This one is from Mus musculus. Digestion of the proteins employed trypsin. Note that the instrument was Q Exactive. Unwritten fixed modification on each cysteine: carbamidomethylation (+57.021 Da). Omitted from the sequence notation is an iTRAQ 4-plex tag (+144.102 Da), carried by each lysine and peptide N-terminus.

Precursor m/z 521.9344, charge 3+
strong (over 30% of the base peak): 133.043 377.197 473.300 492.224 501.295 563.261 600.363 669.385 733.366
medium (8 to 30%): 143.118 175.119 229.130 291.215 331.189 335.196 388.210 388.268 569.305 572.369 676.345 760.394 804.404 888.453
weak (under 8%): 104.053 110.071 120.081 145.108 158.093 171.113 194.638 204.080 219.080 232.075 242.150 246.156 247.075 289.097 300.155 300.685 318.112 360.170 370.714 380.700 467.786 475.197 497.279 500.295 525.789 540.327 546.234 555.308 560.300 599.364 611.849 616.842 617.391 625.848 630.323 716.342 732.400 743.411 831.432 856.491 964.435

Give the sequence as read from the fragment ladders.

For precursor m/z 521.9344 and charge 3+: neutral mass 1562.781 Da.

y-ion series, C-terminus onward, starting at 19.018 (water plus a proton):
y1 175.119: +156.101 = R
y2 246.156: +71.037 = A
y3 377.197: +131.041 = M
y4 492.224: +115.027 = D
y5 563.261: +71.037 = A
y6 676.345: +113.084 = L/I
y7 733.366: +57.021 = G
y8 804.404: +71.038 = A
y9 964.435: +160.031 = C(+57.02)
The whole peptide (MH+) lies 599.35 above the last y ion, matching residues not identified by this step

The b ions, taken from the N-terminus, build up from a proton (1.007):
b1 331.189: +330.182 = W with the terminal +144.10
b2 388.210: +57.021 = G
b3 501.295: +113.085 = L/I
b4 600.363: +99.068 = V
b5 760.394: +160.031 = C(+57.02)
b6 831.432: +71.038 = A
b7 888.453: +57.021 = G

The peptide matched here is WGLVCAGLADMAR; its mass is calculated as 1562.782 Da. Telling L from I takes more than these masses.

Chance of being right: 0.99
Marked peaks: imm M 104.05 | imm C(cam) 133.04 | int(GL-CO) 143.12 | whole tag 145.11 | y1-NH3 158.09 | int(GL) 171.11 | y1 175.12 | int(CA-CO) 204.08 | int(DM-CO) 219.08 | y2-NH3 229.13 | int(CA) 232.08 | int(AGL) 242.15 | y2 246.16 | int(DM) 247.08 | int(CAG) 289.10 | int(LAD) 300.16 | int(ADM) 318.11 | b1 331.19 | y3-NH3 360.17 | y3 377.20 | b2 388.21 | a3 473.30 | y4-NH3 475.20 | y4 492.22 | b3 501.30 | y5-NH3 546.23 | y5 563.26 | a4 572.37 | b4 600.36 | y6 676.35 | y7-NH3 716.34 | a5 732.40 | y7 733.37 | b5 760.39 | y8 804.40 | b6 831.43 | b7 888.45 | y9 964.44